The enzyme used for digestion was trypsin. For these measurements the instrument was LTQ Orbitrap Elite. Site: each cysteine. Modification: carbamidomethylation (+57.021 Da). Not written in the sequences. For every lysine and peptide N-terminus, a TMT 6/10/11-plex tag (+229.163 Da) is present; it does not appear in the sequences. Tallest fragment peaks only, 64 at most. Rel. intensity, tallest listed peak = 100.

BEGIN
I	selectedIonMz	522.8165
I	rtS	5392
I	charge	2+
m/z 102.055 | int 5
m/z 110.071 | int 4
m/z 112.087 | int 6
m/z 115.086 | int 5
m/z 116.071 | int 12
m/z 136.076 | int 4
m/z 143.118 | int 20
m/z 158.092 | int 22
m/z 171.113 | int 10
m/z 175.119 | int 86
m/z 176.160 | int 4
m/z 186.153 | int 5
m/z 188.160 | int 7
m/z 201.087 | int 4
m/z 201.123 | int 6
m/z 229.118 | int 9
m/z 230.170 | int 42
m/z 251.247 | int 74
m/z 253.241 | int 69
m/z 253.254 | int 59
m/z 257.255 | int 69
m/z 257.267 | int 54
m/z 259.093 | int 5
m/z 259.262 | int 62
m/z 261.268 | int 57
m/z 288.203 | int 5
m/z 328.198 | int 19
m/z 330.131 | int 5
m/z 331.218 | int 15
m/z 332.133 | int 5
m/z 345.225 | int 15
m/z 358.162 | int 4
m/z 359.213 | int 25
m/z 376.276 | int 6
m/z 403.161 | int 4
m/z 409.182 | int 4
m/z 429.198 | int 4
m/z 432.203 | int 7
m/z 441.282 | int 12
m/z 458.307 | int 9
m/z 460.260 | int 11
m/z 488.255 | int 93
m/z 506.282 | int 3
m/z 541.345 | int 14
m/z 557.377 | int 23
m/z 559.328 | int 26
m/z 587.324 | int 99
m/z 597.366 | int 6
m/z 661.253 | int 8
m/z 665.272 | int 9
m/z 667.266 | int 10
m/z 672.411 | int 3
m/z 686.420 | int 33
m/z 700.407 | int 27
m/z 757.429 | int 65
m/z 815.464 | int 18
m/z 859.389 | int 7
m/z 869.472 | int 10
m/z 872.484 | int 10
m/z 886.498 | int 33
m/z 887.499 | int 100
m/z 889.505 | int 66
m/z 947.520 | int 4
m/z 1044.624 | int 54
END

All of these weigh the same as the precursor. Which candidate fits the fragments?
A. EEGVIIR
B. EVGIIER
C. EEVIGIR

Answer: C
Number of matched b and y ions: 7 for A, 3 for B and 11 for C.

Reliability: confident, 99%
Matched peaks: 175.119 (y1) | 288.203 (y2) | 345.225 (y3) | 458.307 (y4) | 557.377 (y5) | 686.420 (y6) | 359.213 (b1) | 488.255 (b2) | 587.324 (b3) | 700.407 (b4) | 757.429 (b5) | 158.092 (y1-NH3) | 328.198 (y3-NH3) | 441.282 (y4-NH3) | 331.218 (a1) | 460.260 (a2) | 559.328 (a3) | 672.411 (a4) | 1044.624 (prec) | 102.055 (imm. E) | 112.087 (imm. R-NH3) | 230.170 (cleaved tag)